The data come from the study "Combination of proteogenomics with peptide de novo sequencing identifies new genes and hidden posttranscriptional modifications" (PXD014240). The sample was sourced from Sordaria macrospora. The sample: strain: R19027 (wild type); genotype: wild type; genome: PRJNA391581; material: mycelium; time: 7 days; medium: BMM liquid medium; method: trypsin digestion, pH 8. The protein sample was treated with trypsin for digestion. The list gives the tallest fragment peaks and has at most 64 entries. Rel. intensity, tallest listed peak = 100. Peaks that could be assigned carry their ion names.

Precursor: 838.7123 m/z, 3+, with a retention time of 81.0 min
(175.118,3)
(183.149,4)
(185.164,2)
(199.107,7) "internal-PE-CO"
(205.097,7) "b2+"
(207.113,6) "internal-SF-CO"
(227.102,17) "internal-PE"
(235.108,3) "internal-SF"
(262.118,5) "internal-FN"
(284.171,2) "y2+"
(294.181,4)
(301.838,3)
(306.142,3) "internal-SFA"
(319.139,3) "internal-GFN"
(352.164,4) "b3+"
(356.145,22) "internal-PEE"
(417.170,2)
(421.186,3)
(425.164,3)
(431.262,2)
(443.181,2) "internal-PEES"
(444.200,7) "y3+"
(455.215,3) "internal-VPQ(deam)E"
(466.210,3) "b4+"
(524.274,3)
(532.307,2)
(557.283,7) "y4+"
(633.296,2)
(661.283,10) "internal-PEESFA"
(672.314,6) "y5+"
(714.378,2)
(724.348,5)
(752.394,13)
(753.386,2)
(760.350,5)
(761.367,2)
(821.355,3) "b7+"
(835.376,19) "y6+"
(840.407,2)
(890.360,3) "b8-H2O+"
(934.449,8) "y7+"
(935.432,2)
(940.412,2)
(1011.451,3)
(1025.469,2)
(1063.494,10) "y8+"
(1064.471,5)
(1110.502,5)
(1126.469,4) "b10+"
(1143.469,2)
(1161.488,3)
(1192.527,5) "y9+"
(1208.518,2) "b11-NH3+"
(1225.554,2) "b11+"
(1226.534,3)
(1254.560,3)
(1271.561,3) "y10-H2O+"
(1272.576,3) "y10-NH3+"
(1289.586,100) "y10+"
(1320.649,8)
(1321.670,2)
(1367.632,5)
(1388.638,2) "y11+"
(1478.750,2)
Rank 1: FGFNPEESFAVPQ(deam)EVYDLC(cam)HK (highly likely)
Modified residues: deamidation on Q13 and carbamidomethylation on C19; Monoisotopic mass: 2513.1209 Da; Error: -2.3 ppm; Share of listed intensity explained: 72%; From protein: Transketolase (SMACR_04018, A0A8S8ZPE7); Organism: Sordaria macrospora; Precursor neutral mass: 2513.115 Da; Order not fixed by the main ion series: F1-G2, P5-E7, S8-A10, H20-K21